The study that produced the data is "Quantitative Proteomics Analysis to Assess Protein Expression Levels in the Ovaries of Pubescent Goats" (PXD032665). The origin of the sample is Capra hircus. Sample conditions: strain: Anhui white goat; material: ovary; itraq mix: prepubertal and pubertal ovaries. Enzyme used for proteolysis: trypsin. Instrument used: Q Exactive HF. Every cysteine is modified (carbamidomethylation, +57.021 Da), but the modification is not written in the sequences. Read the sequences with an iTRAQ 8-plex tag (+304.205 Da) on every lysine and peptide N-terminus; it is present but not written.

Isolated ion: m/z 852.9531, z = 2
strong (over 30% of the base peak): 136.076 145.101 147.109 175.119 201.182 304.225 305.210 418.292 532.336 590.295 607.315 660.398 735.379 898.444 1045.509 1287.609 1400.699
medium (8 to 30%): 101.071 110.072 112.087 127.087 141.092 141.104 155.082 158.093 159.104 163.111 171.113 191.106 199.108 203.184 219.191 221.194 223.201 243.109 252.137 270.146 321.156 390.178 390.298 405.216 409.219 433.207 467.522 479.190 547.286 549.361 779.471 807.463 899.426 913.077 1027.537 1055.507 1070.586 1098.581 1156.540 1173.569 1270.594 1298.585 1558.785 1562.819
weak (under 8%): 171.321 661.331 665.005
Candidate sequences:
* INQFYGAPTAYR, probability 0.99
Molecular formula: C72[13C]7H117N20[15N]O21
Theoretical neutral mass: 1703.8938 Da
Matched intensity: 62%
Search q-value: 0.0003
Precursor neutral mass: 1703.892 Da
Order taken from the database: P8-T9, A10-Y11
Assigned peaks:
- y(1), 175.119
- y(3), 409.219
- y(5), 607.315
- y(7), 735.379
- y(8), 898.444
- y(9), 1045.509
- y(10), 1173.569
- y(11), 1287.609
- b(1), 418.292
- b(2), 532.336
- b(3), 660.398
- b(4), 807.463
- b(6), 1027.537
- b(7), 1098.581
- y(1)-NH3, 158.093
- y(2)-NH3, 321.156
- y(5)-NH3, 590.295
- y(6)-NH3, 661.331
- y(10)-NH3, 1156.540
- y(11)-NH3, 1270.594
- a(1), 390.298
- a(4), 779.471
- a(7), 1070.586
- int. PT-CO, 171.113
- int. PT, 199.108
- int. NQ, 243.109
- int. APT, 270.146
- int. NQF, 390.178
- int. PTAY, 433.207
- Imm-Q, 101.071
- Imm-R-NH3, 112.087
- Imm-Y, 136.076
- intact tag, 305.210